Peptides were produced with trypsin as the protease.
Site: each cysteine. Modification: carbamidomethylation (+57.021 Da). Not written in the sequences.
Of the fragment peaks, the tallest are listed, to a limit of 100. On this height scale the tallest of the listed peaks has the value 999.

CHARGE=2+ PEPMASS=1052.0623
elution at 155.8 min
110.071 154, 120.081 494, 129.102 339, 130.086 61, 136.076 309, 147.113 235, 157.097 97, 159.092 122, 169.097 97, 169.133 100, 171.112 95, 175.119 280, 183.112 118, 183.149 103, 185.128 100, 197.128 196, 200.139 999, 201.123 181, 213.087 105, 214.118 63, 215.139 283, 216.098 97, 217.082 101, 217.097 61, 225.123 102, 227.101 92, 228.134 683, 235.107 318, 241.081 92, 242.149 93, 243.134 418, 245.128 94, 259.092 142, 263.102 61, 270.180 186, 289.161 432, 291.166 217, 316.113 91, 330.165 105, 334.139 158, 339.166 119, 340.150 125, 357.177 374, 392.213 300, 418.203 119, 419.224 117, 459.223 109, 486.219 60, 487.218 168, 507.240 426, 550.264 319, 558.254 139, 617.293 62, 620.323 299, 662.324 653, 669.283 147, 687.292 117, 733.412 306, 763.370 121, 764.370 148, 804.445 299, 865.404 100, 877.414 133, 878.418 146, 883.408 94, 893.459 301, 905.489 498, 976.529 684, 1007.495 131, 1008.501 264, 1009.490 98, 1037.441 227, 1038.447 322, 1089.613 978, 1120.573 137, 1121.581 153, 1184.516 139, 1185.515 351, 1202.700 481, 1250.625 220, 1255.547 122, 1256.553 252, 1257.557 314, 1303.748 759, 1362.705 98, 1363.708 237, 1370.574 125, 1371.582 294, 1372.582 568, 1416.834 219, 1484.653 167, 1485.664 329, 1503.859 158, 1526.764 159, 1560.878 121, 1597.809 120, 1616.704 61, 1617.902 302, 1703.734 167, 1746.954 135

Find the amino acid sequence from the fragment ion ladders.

The neutral mass is 2102.110 Da for the 2+ precursor at m/z 1052.0623.

y series read C-terminus first; origin at water plus a proton (19.018):
y1 147.113: +128.095 = K
y3 291.166: +144.053 = possibly G + S (order not shown)
y4 392.213: +101.047 = T
y5 507.240: +115.027 = D
y6 620.323: +113.083 = L/I
y7 733.412: +113.089 = L/I
y8 804.445: +71.033 = A
y9 905.489: +101.044 = T
y10 976.529: +71.040 = A
y11 1089.613: +113.084 = L/I
y12 1202.700: +113.087 = L/I
y13 1303.748: +101.048 = T
y14 1416.834: +113.086 = L/I
y15 1503.859: +87.025 = S
y16 1560.878: +57.019 = G
y17 1617.902: +57.024 = G
y18 1746.954: +129.052 = E
From the final y ion to the full peptide (MH+): 356.16 = a gap of unknown composition

Start at 1.007 (a proton) and follow the b series from the N-terminus:
b2 228.134: +227.127 = possibly A + R, or L/I + N, or Q + V (order not shown)
b3 357.177: +129.043 = E
b4 486.219: +129.042 = E
b ion 687.292: +201.073 = possibly N + S (order not shown)

Sequence with mass gaps: [227.127 Da]EEGGSLTLLATALLDT[144.053 Da]K. Each L may be isoleucine.

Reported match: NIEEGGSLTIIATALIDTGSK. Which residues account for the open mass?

The gap of 227.127 is NI, calculated 227.127.
The gap of 144.053 is GS, calculated 144.053.
The peptide's calculated mass is 2102.111 Da.

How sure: very high, 99%
Marked peaks: 200.14 -> a2 | 1089.61 -> y11 | 1303.75 -> y13 | 976.53 -> y10 | 228.13 -> b2 | 905.49 -> y9 | 1202.70 -> y12 | 507.24 -> y5 | 243.13 -> int. IE | 357.18 -> b3 | 129.10 -> y1-H2O | 733.41 -> y7 | 1617.90 -> y17 | 392.21 -> y4 | 620.32 -> y6 | 804.45 -> y8 | 215.14 -> int. LT | 147.11 -> y1 | 1416.83 -> y14 | 291.17 -> y3 | 197.13 -> int. LT-H2O | 201.12 -> int. SL | 1503.86 -> y15 | 669.28 -> b7-H2O | 259.09 -> int. EE | 1746.95 -> y18 | 340.15 -> b3-NH3 | 1560.88 -> y16 | 339.17 -> b3-H2O | 183.11 -> int. SL-H2O | 687.29 -> b7 | 330.17 -> int. IDT | 225.12 -> int. IE-H2O | 217.08 -> int. DT | 185.13 -> int. IA | 883.41 -> b9-H2O | 241.08 -> int. EE-H2O | 316.11 -> int. EEG | 130.09 -> y1-NH3 | 486.22 -> b4